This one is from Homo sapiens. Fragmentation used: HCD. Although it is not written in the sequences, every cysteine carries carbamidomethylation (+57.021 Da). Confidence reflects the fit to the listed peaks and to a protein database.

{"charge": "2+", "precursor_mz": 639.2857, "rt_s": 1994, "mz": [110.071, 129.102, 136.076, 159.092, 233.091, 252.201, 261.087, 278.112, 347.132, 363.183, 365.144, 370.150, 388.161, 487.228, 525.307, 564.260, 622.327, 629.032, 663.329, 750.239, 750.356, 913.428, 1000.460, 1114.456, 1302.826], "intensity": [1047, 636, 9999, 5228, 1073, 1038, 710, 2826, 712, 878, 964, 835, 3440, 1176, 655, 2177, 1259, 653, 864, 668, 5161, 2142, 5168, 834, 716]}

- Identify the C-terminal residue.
  That is lysine (K).

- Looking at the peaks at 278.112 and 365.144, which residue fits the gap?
  The match is serine (S): gap 87.032, residue mass 87.032.

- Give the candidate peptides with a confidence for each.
  YNSYSVSNSEK
Chance of being right: 99%
Next best: none close

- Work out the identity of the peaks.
  363.183 = y3, 564.260 = y5, 663.329 = y6, 750.356 = y7, 913.428 = y8, 1000.460 = y9, 278.112 = b2, 365.144 = b3, 129.102 = y1-H2O, 261.087 = b2-NH3, 347.132 = b3-H2O, 136.076 = Y immonium

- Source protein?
  Cathepsin B (CTSB, P07858), residues 227 to 237.

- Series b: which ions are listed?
  b2 and b3.